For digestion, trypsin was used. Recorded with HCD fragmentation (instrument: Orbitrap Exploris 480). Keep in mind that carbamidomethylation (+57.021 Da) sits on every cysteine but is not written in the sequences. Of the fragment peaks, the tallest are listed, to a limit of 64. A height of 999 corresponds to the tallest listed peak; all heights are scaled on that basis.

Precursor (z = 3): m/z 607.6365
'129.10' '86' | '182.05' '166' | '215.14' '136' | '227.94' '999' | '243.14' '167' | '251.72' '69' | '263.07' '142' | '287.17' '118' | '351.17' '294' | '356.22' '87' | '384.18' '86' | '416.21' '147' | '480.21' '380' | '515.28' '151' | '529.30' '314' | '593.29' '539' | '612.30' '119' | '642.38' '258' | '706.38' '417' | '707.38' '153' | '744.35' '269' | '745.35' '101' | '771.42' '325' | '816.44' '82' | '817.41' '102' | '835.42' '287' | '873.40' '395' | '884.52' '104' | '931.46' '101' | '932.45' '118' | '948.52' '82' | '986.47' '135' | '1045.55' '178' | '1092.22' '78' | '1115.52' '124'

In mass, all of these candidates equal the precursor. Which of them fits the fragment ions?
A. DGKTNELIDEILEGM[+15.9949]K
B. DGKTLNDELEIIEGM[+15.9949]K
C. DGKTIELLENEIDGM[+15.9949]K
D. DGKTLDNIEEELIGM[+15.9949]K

B = DGKTLNDELEIIEGM[+15.9949]K. b and y ions with a match: 7 for A, 11 for B, 2 for C and 7 for D.

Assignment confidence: 99%
Identified fragments: 129.10 y1-H2O; 215.14 TL internal; 243.14 EL internal; 287.17 y3-CH4SO; 351.17 y3; 356.22 LEI internal; 384.18 b4-H2O; 416.21 y4-CH4SO; 480.21 y4; 515.28 b5; 529.30 y5-CH4SO; 593.29 y5; 612.30 b6-NH3; 642.38 y6-CH4SO; 706.38 y6; 744.35 b7; 771.42 y7-CH4SO; 817.41 y7-H2O; 835.42 y7; 873.40 b8; 948.52 y8; 986.47 b9; 1115.52 b10